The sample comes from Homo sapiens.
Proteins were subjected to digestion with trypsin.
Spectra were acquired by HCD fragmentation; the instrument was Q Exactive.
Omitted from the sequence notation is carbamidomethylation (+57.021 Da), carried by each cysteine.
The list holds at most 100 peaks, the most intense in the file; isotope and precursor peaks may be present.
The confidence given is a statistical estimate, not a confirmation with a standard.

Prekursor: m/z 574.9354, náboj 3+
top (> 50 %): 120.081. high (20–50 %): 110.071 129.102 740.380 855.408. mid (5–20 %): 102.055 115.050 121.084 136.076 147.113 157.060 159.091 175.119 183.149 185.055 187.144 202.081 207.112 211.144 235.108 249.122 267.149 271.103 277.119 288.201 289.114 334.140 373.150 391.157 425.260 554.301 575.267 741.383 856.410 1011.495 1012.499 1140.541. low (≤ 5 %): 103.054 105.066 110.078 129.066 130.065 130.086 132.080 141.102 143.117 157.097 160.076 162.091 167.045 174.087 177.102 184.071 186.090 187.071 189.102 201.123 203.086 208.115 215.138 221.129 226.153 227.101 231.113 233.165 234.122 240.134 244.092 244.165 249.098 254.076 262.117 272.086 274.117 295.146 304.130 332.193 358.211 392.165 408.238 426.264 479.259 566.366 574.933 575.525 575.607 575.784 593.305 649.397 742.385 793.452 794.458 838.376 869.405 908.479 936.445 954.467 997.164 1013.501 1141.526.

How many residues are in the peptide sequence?
A total of 14 residues.

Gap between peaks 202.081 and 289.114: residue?
Gap: 87.033 | Match: serine (S) | Residue mass: 87.032

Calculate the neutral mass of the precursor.
First m/z − 1.00728, then × 3: 1721.784 Da.

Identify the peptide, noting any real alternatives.
SNSFFEGVDWEHIR 0.99

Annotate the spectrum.
m/z 102.055: imm E
m/z 110.071: imm H
m/z 120.081: imm F
m/z 121.084: imm F isotope
m/z 129.102: internal GV-CO
m/z 157.097: internal GV
m/z 159.091: imm W
m/z 174.087: a2+
m/z 175.119: y1+
m/z 184.071: b2-H2O+
m/z 185.055: b2-NH3+
m/z 187.071: internal EG
m/z 202.081: b2+
m/z 203.086: b2+ isotope
m/z 207.112: internal SF-CO
m/z 208.115: internal SF-CO isotope
m/z 235.108: internal SF
m/z 249.122: internal FE-CO
m/z 267.149: internal FF-CO
m/z 271.103: b3-H2O+
m/z 272.086: b3-NH3+
m/z 277.119: internal FE
m/z 288.201: y2+
m/z 289.114: b3+
m/z 295.146: internal FF
m/z 334.140: internal FEG
m/z 408.238: y3-NH3+
m/z 425.260: y3+
m/z 426.264: y3+ isotope
m/z 554.301: y4+
m/z 574.933: prec+++
m/z 740.380: y5+
m/z 741.383: y5+ isotope
m/z 742.385: y5+ 2nd isotope
m/z 838.376: y6-NH3+
m/z 855.408: y6+
m/z 856.410: y6+ isotope
m/z 954.467: y7+
m/z 1011.495: y8+
m/z 1012.499: y8+ isotope
m/z 1013.501: y8+ 2nd isotope
m/z 1140.541: y9+